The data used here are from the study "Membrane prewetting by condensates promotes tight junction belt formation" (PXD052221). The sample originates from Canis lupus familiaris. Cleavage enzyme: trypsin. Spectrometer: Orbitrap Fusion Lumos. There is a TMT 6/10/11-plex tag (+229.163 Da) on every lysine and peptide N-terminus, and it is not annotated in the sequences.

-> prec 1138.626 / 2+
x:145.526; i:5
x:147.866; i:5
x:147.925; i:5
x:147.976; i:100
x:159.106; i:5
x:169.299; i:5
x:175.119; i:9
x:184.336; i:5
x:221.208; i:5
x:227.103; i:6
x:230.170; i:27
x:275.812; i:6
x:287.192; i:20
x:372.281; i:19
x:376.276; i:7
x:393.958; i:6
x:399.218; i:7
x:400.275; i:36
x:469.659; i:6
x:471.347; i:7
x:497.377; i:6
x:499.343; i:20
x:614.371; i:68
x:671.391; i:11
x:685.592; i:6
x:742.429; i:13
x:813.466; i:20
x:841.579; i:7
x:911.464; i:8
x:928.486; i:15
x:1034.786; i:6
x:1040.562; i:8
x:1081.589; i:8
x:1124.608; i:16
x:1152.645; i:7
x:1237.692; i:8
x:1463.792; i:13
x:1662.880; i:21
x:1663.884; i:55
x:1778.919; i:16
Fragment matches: y1 +R (175.119) | y10 (928.486) | y12 +PV (1124.608) | y13 +L (1237.692) | y15 +PE (1463.792) | y18 +GAA (1662.880) | b1 +G (287.192) | b2 +I (400.275) | b3 +V (499.343) | b4 +N(+0.98) (614.371) | b5 +G (671.391) | b6 +A (742.429) | b7 +A (813.466) | b10 +PEL (1152.645) | y10-NH3 (911.464) | a2 (372.281) | a3 (471.347) | int(PE) (227.103) | tag ion (230.170)
Matches:
1. GIVN(+0.98)GAAPELPVPTSGPVAGSR (confident, 99%)
Mods: deamidation on N4
Formula: C97[13C]4H167N26[15N]O32
Monoisotopic mass: 2275.2375 Da
Matched intensity: 55%
Bond coverage: 11 of 21
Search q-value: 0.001
Source protein: Vacuolar proton pump subunit B (ATP6V1B2, A0A8C0PWY1)
Species: Canis lupus
Neutral mass: 2275.237 Da